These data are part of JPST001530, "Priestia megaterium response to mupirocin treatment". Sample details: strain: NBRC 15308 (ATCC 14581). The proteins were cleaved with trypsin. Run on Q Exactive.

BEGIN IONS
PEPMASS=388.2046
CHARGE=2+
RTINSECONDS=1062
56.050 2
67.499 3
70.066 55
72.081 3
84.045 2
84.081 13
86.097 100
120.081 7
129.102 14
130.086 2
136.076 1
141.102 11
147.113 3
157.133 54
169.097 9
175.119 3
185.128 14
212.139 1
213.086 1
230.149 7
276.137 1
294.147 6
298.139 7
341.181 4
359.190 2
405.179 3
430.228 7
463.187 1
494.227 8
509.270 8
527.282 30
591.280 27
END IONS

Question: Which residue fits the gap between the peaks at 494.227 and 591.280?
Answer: The gap comes to 97.053. The residue that fits is proline (P), residue mass 97.053.

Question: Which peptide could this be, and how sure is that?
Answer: LAPAEM(+15.99)K
Confidence in the match: 98%

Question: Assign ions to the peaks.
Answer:
* 70.066 = Imm-P
* 84.045 = Imm-E-H2O
* 84.081 = Imm-K-NH3
* 86.097 = Imm-L/I
* 129.102 = y(1)-H2O
* 130.086 = y(1)-NH3
* 141.102 = int. AP-CO
* 147.113 = y(1)
* 157.133 = a(2)
* 169.097 = int. AP
* 185.128 = b(2)
* 230.149 = y(2)-CH4SO
* 276.137 = y(2)-H2O
* 294.147 = y(2)
* 298.139 = int. PAE
* 359.190 = y(3)-CH4SO
* 405.179 = y(3)-H2O
* 430.228 = y(4)-CH4SO
* 494.227 = y(4)
* 527.282 = y(5)-CH4SO
* 591.280 = y(5)

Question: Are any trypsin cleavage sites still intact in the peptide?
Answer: None present.

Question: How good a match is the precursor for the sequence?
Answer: Compared with the calculated m/z (388.2046), the error amounts to +0.1 ppm.

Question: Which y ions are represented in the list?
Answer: y1, y2, y4 and y5.